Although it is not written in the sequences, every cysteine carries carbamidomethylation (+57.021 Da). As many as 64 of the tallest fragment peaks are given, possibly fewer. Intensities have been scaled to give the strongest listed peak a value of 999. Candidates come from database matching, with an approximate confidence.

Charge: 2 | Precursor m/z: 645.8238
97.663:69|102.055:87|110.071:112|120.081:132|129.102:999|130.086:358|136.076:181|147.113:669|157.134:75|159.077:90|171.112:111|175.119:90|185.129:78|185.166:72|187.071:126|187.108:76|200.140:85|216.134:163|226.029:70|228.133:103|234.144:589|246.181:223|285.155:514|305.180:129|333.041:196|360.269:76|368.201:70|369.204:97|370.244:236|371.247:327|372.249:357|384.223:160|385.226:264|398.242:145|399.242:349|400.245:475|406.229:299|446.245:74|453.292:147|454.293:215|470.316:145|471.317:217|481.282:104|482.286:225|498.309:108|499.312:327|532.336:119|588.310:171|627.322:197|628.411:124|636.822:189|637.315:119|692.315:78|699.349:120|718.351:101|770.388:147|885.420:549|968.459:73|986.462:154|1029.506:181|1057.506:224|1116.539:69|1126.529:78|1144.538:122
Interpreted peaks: y1 = 147.113 | y2 = 234.144 | y3 = 305.180 | y4 = 406.229 | y11++ = 588.310 | b2 = 187.071 | b6 = 699.349 | b7 = 770.388 | b8 = 885.420 | b9 = 986.462 | b10 = 1057.506 | b11 = 1144.538 | y1-H2O = 129.102 | y1-NH3 = 130.086 | y2-H2O = 216.134 | b9-H2O = 968.459 | b11-H2O = 1126.529 | a2 = 159.077 | a10 = 1029.506 | a11 = 1116.539 | parent-H2O++ = 636.822 | parent-NH3++ = 637.315
Possible sequences:
#1 N(+0.98)AVRWAAN(+0.98)TASK - firm, 99%
Modifications: deamidation on N1 and deamidation on N8; Molecular formula: C55H87N17O19; Theoretical neutral mass: 1289.6364 Da; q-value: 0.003; Neutral mass: 1289.633 Da

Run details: Sample conditions: organism: Homo sapiens; material: dental calculus (archaeological). Proteolytic enzyme: trypsin. Instrument = Q Exactive Plus; fragmentation = HCD.